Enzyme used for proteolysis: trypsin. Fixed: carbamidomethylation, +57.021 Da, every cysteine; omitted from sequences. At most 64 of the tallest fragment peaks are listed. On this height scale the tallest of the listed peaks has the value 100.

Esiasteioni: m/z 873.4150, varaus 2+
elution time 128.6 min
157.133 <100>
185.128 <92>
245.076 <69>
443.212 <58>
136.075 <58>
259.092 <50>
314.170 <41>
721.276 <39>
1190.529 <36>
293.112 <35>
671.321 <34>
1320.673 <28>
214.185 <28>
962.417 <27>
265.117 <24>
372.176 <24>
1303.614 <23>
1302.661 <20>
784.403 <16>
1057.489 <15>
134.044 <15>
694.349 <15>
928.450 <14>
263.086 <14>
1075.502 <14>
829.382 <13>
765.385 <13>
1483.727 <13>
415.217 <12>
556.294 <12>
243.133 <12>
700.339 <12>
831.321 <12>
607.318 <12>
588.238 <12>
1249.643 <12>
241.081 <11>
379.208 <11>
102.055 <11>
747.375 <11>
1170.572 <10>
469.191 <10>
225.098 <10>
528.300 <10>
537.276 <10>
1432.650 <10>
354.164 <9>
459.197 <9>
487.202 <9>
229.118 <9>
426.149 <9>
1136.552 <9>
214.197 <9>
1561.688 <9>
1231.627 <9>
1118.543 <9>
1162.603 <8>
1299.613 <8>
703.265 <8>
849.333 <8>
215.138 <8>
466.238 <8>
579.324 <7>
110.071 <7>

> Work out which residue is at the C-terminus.
Aspartate, written D.

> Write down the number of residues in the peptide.
It has 15 residues.

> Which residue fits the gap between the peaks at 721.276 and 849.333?
Measured gap 128.057 versus residue mass 128.059: a match to glutamine (Q).

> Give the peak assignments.
134.044 is y(1)+, 263.086 is y(2)+, 426.149 is y(3)+, 721.276 is y(6)+, 849.333 is y(7)+, 962.417 is y(8)+, 1075.502 is y(9)+, 1190.529 is y(10)+, 1303.614 is y(11)+, 1432.650 is y(12)+, 1561.688 is y(13)+, 185.128 is b(2)+, 314.170 is b(3)+, 443.212 is b(4)+, 556.294 is b(5)+, 671.321 is b(6)+, 784.403 is b(7)+, 1162.603 is b(10)+, 1249.643 is b(11)+, 1320.673 is b(12)+, 1483.727 is b(13)+, 245.076 is y(2)-H2O+, 703.265 is y(6)-H2O+, 831.321 is y(7)-H2O+, 1057.489 is y(9)-H2O+, 829.382 is y(14)-NH3++, 1231.627 is b(11)-H2O+, 1302.661 is b(12)-H2O+, 157.133 is a(2)+, 415.217 is a(4)+, 528.300 is a(5)+, 215.138 is int. LE-CO, 225.098 is int. HS, 229.118 is int. ID, 241.081 is int. EE-H2O, 243.133 is int. LE, 259.092 is int. EE, 265.117 is int. YE-CO, 293.112 is int. YE, 354.164 is int. LEE-H2O, 372.176 is int. LEE, 379.208 is int. LQH, 459.197 is int. HSAY, 466.238 is int. LQHS, 487.202 is int. EEID, 102.055 is imm. E, 110.071 is imm. H, 136.075 is imm. Y

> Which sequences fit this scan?
ALEEIDILQHSAYED
How sure: very strong

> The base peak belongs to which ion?
m/z 157.133 is assigned as a(2)+, that is, the first 2 residues (AL), charge 1+, minus CO.

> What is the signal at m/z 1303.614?
Ion y(11)+ is the peak at m/z 1303.614: the last 11 residues (IDILQHSAYED), charge 1+.

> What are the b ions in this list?
b2, b3, b4, b5, b6, b7, b10, b11, b12 and b13.

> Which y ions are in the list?
y1, y2, y3, y6, y7, y8, y9, y10, y11, y12 and y13.